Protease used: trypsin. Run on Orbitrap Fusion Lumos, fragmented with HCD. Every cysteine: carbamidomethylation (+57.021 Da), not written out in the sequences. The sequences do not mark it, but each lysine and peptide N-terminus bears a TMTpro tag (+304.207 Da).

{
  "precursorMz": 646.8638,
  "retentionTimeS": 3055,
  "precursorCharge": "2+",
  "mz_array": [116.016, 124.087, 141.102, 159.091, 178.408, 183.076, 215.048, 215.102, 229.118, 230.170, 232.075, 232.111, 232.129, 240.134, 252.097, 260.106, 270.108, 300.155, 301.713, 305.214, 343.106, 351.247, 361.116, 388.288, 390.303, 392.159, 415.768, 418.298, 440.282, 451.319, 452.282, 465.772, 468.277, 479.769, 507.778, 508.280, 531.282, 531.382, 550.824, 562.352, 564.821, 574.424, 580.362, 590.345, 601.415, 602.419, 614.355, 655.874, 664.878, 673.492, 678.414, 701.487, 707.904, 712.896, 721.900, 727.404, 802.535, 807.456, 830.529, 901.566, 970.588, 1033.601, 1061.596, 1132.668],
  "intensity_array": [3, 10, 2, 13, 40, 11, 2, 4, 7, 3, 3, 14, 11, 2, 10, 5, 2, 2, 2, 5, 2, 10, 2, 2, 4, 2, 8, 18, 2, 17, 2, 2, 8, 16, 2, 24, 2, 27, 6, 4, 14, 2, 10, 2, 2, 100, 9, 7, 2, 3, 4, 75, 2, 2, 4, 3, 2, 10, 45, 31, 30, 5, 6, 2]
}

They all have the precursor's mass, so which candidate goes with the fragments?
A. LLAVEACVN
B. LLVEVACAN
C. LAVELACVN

(A)
Matched b and y ions by option: 9 for A, 2 for B and 6 for C.

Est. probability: 0.99
What each peak is:
215.102  y2-NH3
229.118  int(VE)
232.075  int(AC)
232.111  int(CV-CO)
232.129  y2
260.106  int(CV)
300.155  int(AVE)
305.214  whole tag
343.106  int(EAC-H2O)
361.116  int(EAC)
390.303  a1
392.159  y3
418.298  b1
531.382  b2
574.424  a3
602.419  b3
673.492  a4
701.487  b4
802.535  a5
830.529  b5
901.566  b6
1033.601  a7
1061.596  b7